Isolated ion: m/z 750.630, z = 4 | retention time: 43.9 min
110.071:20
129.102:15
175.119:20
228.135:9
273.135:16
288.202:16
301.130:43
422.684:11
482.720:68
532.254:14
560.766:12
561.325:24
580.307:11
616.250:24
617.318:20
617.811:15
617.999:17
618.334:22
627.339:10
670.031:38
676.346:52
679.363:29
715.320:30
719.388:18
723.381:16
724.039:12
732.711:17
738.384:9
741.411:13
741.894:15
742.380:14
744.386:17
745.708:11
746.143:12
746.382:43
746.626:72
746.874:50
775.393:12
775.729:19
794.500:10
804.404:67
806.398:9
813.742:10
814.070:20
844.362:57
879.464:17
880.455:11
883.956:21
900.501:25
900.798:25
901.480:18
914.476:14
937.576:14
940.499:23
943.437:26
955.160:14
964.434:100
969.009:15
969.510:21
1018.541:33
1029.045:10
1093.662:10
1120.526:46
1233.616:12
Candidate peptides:
  HYWEVEVGNKPKWILGVC[Carbamidomethyl]QDC[Carbamidomethyl]LLR - 0.99
Formula: C136H207N37O36S2; Theoretical neutral mass: 2998.4946 Da; Intensity explained: 72%; Observed mass: 2998.491 Da
Labelled peaks:
- 110.07: immonium H
- 175.12: y1+
- 273.14: a2+
- 288.20: y2+
- 301.13: b2+
- 422.68: b6++
- 482.72: y7++
- 532.25: y8++
- 560.77: y9++
- 561.33: y4+
- 616.25: b4+
- 627.34: b15+++
- 676.35: y5+
- 679.36: b17+++
- 715.32: b5+
- 719.39: y18+++
- 732.71: b18+++
- 746.38: p-NH3++++
- 746.63: p-NH3++++ isotope
- 746.87: p-NH3++++ 2nd isotope
- 775.39: b19+++
- 775.73: b19+++ isotope
- 804.40: y6+
- 813.74: b20+++
- 814.07: b20+++ isotope
- 844.36: b6+
- 879.46: y14++
- 883.96: b14++
- 940.50: b15++
- 943.44: b7+
- 964.43: y7+
- 969.01: b16++
- 969.51: b16++ isotope
- 1018.54: b17++
- 1029.05: y17++
- 1120.53: y9+
- 1233.62: y10+

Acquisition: The sample: run type: standard. Which fragmentation method? HCD. The sample consists of synthetic peptides.